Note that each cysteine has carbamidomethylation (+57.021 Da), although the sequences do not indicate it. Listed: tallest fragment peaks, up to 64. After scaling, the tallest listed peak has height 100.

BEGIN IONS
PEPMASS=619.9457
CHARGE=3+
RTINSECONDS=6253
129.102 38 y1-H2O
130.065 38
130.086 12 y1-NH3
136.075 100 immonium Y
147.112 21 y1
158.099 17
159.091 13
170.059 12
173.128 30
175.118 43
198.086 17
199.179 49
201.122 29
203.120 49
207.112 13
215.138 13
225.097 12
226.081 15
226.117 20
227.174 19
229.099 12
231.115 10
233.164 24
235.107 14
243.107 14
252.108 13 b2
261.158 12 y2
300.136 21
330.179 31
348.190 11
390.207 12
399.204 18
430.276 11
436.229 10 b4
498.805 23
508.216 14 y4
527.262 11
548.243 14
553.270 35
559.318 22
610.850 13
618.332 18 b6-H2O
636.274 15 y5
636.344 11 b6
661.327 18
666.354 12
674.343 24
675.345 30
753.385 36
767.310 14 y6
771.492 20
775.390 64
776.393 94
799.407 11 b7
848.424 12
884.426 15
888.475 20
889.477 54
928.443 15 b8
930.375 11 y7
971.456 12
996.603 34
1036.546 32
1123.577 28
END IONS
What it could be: {"NHLASLYEYMQSCNK": "firm"}
Molecular formula: C79H120N22O26S2
Mass error: -1.8 ppm
Intensity explained: 21%
Protein: Envoplakin-like (LOC115575925, A0A671U1Y1)
Observed mass: 1856.815 Da

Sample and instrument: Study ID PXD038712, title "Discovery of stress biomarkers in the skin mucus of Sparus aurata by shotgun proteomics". The biological source of the sample is Sparus aurata. Recorded for this sample: material: skin mucus; treatment: hypoxia. For digestion, trypsin was used. The data come from Q Exactive.